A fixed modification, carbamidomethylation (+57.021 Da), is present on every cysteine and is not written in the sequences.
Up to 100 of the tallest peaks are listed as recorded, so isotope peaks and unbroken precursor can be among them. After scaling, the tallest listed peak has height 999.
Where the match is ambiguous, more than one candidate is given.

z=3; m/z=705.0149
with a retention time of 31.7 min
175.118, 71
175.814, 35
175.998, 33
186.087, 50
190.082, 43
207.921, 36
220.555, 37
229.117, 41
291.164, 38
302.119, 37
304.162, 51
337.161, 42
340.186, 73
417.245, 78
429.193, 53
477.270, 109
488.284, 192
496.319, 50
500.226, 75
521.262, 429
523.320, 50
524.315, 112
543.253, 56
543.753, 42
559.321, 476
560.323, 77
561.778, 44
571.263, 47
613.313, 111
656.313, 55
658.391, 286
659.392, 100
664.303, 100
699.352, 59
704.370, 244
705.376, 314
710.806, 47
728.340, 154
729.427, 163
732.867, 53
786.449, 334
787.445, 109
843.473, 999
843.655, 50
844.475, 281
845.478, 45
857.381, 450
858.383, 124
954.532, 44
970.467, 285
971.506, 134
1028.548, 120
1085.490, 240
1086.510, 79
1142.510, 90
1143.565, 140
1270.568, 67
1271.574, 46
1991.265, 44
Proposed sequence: AQHYLDEIDGQGGAVAAIER (99%)
Elemental formula: C90H141N27O32; Precursor error: -0.3 ppm; Explained intensity: 73%; Backbone bonds with an ion: 17 of 19; Source protein: Methylmalonyl-CoA mutase (scpA1, A0A0D8FXW3); Organism: Ferrimicrobium acidiphilum; Measured neutral mass: 2112.023 Da
Identified fragments: 175.118 [y1], 186.087 [int(GQ)], 229.117 [int(LD)], 304.162 [y2], 337.161 [b3], 417.245 [y3], 429.193 [b7²⁺], 477.270 [y10-H2O²⁺], 488.284 [y4], 500.226 [b4], 543.253 [b9²⁺], 543.753 [b9²⁺ isotope], 559.321 [y5], 560.323 [y5 isotope], 613.313 [b5], 658.391 [y6], 659.392 [y6 isotope], 664.303 [b12²⁺], 699.352 [precursor-NH3³⁺], 728.340 [b6], 729.427 [y7], 786.449 [y8], 787.445 [y8 isotope], 843.473 [y9], 844.475 [y9 isotope], 845.478 [y9 2nd isotope], 857.381 [b7], 858.383 [b7 isotope], 970.467 [b8], 1028.548 [y11], 1085.490 [b9], 1142.510 [b10], 1143.565 [y12], 1270.568 [b11], 1271.574 [b11 isotope]

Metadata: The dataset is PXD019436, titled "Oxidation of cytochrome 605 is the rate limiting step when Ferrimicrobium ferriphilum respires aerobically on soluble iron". Taxon: Ferrimicrobium acidiphilum DSM 19497. Recorded for this sample: strain: DSM 19497; material: cells. Proteolysis: trypsin. Spectra were recorded on Orbitrap Fusion using HCD fragmentation.